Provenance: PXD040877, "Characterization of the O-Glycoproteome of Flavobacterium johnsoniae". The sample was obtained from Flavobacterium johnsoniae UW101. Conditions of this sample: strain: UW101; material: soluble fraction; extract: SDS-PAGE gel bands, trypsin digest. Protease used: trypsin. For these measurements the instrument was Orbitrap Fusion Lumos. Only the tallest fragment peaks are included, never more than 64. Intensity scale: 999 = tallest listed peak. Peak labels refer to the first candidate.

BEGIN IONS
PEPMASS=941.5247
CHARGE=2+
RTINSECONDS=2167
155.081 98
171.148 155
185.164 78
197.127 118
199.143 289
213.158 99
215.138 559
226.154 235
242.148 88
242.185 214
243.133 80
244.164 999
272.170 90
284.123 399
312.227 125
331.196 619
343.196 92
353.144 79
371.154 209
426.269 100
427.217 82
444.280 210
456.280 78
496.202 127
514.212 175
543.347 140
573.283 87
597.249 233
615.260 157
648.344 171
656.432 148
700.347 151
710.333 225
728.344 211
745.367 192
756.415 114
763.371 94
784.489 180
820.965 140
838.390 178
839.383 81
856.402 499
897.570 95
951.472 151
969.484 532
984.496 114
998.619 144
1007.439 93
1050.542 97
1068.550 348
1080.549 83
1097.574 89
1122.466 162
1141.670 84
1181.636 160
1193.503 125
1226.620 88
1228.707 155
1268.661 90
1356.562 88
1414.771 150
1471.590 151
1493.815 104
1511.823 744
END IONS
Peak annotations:
m/z 244.164: y2 +PK
m/z 331.196: y3 +S
m/z 444.280: y4 +L
m/z 543.347: y5 +V
m/z 656.432: y6 +L
m/z 784.489: y7 +Q
m/z 897.570: y8 +L
m/z 998.619: y9 +T
m/z 1141.670: y10 +E[Methyl]
m/z 1228.707: y11 +S
m/z 1414.771: y13 +GE
m/z 1511.823: y14 +P
m/z 756.415: y14(2+)
m/z 243.133: b2 +EL
m/z 1226.620: b11
m/z 226.154: y2-H2O
m/z 426.269: y4-H2O
m/z 1493.815: y14-H2O
m/z 1080.549: b10-H2O
m/z 215.138: a2
m/z 284.123: internal-PGE
m/z 343.196: internal-TLQ
m/z 371.154: internal-PGES
m/z 456.280: internal-TLQL
m/z 514.212: internal-PGESE[Methyl]
m/z 615.260: internal-PGESE[Methyl]T
Proposed sequence: ELKPGESE[Methyl]TLQLVLSPK
ID confidence: 0.90
Molecular formula: C84H144N20O28; Monoisotopic mass: 1881.0459 Da; Precursor error: -5.9 ppm; Intensity explained: 50%; Backbone bonds with an ion: 13 of 16; Precursor neutral mass: 1881.035 Da; Order taken from the database: E1-L2, G5-E6, P16-K17